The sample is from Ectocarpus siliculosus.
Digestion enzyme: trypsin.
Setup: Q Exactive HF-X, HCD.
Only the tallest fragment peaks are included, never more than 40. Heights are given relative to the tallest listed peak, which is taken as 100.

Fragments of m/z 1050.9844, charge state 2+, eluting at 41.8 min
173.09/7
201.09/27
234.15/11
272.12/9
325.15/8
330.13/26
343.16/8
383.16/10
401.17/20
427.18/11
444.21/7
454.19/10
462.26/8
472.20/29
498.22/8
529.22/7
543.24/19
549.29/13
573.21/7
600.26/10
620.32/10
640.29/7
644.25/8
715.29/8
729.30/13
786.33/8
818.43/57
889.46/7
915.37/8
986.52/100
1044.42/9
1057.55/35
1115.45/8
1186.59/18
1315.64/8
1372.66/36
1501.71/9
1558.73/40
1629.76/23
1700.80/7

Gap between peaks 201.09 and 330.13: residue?
Gap 129.04: glutamate (E), residue mass 129.04.

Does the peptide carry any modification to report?
No modifications to list.

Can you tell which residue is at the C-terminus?
K, lysine.

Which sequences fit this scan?
AEEAAAGEGEEAPAPTASDISK
How sure: confident, 99%

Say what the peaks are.
173.09 = a_2+ | 201.09 = b_2+ | 234.15 = y_2+ | 272.12 = internal-EAA | 330.13 = b_3+ | 343.16 = internal-EAAA | 383.16 = b_4-H2O+ | 401.17 = b_4+ | 427.18 = internal-EEAP | 454.19 = b_5-H2O+ | 462.26 = y_4+ | 472.20 = b_5+ | 543.24 = b_6+ | 549.29 = y_5+ | 600.26 = b_7+ | 620.32 = y_6+ | 729.30 = b_8+ | 786.33 = b_9+ | 818.43 = y_8+ | 889.46 = y_9+ | 915.37 = b_10+ | 986.52 = y_10+ | 1044.42 = b_11+ | 1057.55 = y_11+ | 1115.45 = b_12+ | 1186.59 = y_12+ | 1315.64 = y_13+ | 1372.66 = y_14+ | 1501.71 = y_15+ | 1558.73 = y_16+ | 1629.76 = y_17+ | 1700.80 = y_18+

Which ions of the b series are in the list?
b2, b3, b4, b5, b6, b7, b8, b9, b10, b11 and b12.

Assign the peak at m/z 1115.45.
The ion at m/z 1115.45 is b_12+, corresponding to the first 12 residues (AEEAAAGEGEEA), charge 1+.

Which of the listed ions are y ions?
y2, y4, y5, y6, y8, y9, y10, y11, y12, y13, y14, y15, y16, y17 and y18.

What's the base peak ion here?
The ion y_10+ gives the peak at m/z 986.52; it corresponds to the last 10 residues (PAPTASDISK), charge 1+.